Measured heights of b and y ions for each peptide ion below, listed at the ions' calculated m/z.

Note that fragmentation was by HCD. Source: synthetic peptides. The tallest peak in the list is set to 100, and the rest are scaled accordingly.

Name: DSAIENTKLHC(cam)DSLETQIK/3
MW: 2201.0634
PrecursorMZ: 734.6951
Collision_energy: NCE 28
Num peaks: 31
147.113 9 y1
203.066 14 b2
260.197 7 y2
274.103 42 b3
387.187 16 b4
388.255 2 y3
489.303 7 y4
516.230 4 b5
547.263 5 y9++
555.283 6 b10++
615.793 12 y10++
618.346 6 y5
635.298 5 b11++
672.335 7 y11++
692.812 6 b12++
731.321 3 b7
731.430 3 y6
736.382 11 y12++
786.906 12 y13++
818.462 8 y7
843.928 38 y14++
857.391 4 b15++
908.449 100 y15++
933.489 8 y8
964.991 40 y16++
971.944 4 b17++
1000.510 19 y17++
1028.486 3 b18++
1093.519 11 y9
1230.578 5 y10
1343.662 4 y11

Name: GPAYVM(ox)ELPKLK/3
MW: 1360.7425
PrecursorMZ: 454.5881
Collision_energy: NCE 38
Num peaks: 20
147.113 19 y1
155.081 54 b2
226.119 18 b3
243.176 6 y4++
260.197 37 y2
299.718 1 y5++
388.292 12 y3
389.182 4 b4
437.757 7 y7++
485.345 100 y4
487.291 5 y8++
488.250 9 b5
568.823 1 y9++
598.429 14 y5
604.341 1 y10++
635.286 2 b6
727.471 13 y6
764.328 2 b7
874.507 11 y7
973.575 3 y8

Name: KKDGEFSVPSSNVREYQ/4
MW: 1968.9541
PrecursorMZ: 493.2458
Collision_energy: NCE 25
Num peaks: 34
129.102 5 b2++
147.076 53 y1
310.140 9 y2
330.175 2 b9+++
347.680 2 y5++
353.182 7 b6++
359.185 3 b10+++
388.196 4 b11+++
396.698 11 b7++
404.701 6 y6++
426.210 1 b12+++
439.182 2 y3
446.232 100 b8++
448.217 7 y7++
494.759 14 b9++
511.267 4 b14+++
538.275 24 b10++
540.259 32 y9++
554.281 22 b15+++
558.288 4 b5
581.791 17 b11++
589.794 2 y10++
595.283 48 y4
608.636 26 b16+++
638.812 43 b12++
694.352 18 y5
705.357 5 b6
771.365 3 y13++
792.389 10 b7
808.395 14 y6
830.918 17 b15++
891.457 36 b8
895.427 6 y7
982.459 3 y8

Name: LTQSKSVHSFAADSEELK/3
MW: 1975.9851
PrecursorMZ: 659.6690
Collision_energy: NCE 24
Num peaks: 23
147.113 19 y1
215.139 47 b2
260.197 37 y2
441.246 57 b8++
484.762 61 b9++
558.296 50 b10++
593.814 57 b11++
605.314 30 y5
617.291 28 y11++
629.333 28 b12++
686.846 37 b13++
710.341 25 y13++
720.341 23 y6
791.378 56 y7
794.884 11 b15++
817.905 57 y15++
859.405 68 b16++
862.415 65 y8
881.484 24 b8
881.934 100 y16++
932.458 21 y17++
1009.484 41 y9
1096.516 61 y10

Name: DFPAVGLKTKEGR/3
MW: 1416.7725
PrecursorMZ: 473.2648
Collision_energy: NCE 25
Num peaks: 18
175.119 1 y1
232.140 1 y2
263.103 7 b2
295.666 1 y5++
359.714 1 y6++
360.155 1 b3
361.183 1 y3
416.256 1 y7++
431.193 1 b4
444.767 5 y8++
489.278 1 y4
494.301 8 y9++
529.819 10 y10++
578.346 100 y11++
590.326 1 y5
718.421 1 y6
888.526 1 y8
987.595 1 y9

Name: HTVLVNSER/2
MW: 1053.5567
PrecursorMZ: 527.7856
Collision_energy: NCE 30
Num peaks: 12
175.119 18 y1
239.114 72 b2
338.182 10 b3
451.266 8 b4
505.237 14 y4
550.335 4 b5
604.305 24 y5
717.389 49 y6
751.410 1 b7
816.457 100 y7
880.452 1 b8
917.505 78 y8

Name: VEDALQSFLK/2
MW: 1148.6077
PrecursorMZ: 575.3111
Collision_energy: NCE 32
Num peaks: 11
147.113 46 y1
229.118 55 b2
260.197 13 y2
344.145 20 b3
407.265 10 y3
494.297 27 y4
622.356 30 y5
735.440 31 y6
806.477 31 y7
921.504 100 y8
1050.547 23 y9

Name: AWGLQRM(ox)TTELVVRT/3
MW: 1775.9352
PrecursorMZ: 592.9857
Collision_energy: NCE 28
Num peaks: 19
120.066 10 y1
258.124 25 b2
276.167 6 y2
315.145 14 b3
375.235 5 y3
428.229 7 b4
474.303 8 y4
531.263 2 b9++
556.288 4 b5
595.785 3 b10++
611.335 5 y10++
675.364 14 y11++
716.430 9 y6
731.906 7 y12++
751.395 8 b13++
760.417 100 y13++
817.478 6 y7
829.446 4 b14++
853.456 3 y14++

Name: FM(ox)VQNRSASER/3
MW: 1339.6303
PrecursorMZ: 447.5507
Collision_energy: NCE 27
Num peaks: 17
175.119 3 y1
275.135 1 y5++
295.111 7 b2
304.162 1 y2
353.186 1 y6++
391.194 1 y3
394.180 1 b3
396.695 1 b6++
410.207 6 y7++
440.211 1 b7++
462.231 1 y4
474.236 20 y8++
475.729 1 b8++
522.238 1 b4
523.771 100 y9++
549.263 2 y5
597.288 29 y10++

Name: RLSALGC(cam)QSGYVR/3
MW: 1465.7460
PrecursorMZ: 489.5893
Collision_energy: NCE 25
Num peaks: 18
175.119 23 y1
271.176 3 b5++
274.187 16 y2
291.156 9 y5++
299.687 21 b6++
379.703 10 b7++
428.262 43 b4
435.200 9 y7++
437.251 11 y3
443.732 3 b8++
487.248 15 b9++
494.272 56 y4
541.346 58 b5
581.304 100 y5
598.367 81 b6
709.363 47 y6
758.398 31 b7
926.415 4 y8

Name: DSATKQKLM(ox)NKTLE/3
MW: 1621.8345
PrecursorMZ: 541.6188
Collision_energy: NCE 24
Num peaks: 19
148.060 96 y1
203.066 30 b2
261.145 23 y2
274.103 8 b3
362.192 6 y3
375.151 20 b4
432.728 25 y7++
436.745 19 b8++
496.776 10 y8++
560.805 33 y9++
604.330 15 y5
624.853 56 y10++
631.332 37 b11++
675.376 89 y11++
681.856 38 b12++
710.895 70 y12++
738.398 100 b13++
751.365 16 y6
759.400 13 b7

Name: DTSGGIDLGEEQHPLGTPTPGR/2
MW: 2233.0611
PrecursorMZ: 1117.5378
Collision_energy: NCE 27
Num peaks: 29
175.119 10 y1
329.193 18 y3
418.157 7 b5
527.294 39 y5
531.241 8 b6
628.341 11 y6
646.268 8 b7
685.363 21 y7
738.365 6 y14++
759.352 12 b8
794.908 38 y15++
852.421 12 y16++
895.500 100 y9
908.963 6 y17++
965.984 5 y19++
1009.500 12 y20++
1032.558 24 y10
1060.024 26 y21++
1160.617 13 y11
1202.517 6 b12
1289.660 11 y12
1339.576 29 b13
1418.702 5 y13
1475.724 20 y14
1588.808 7 y15
1606.734 7 b16
1703.835 10 y16
1707.782 5 b17
1905.882 6 b19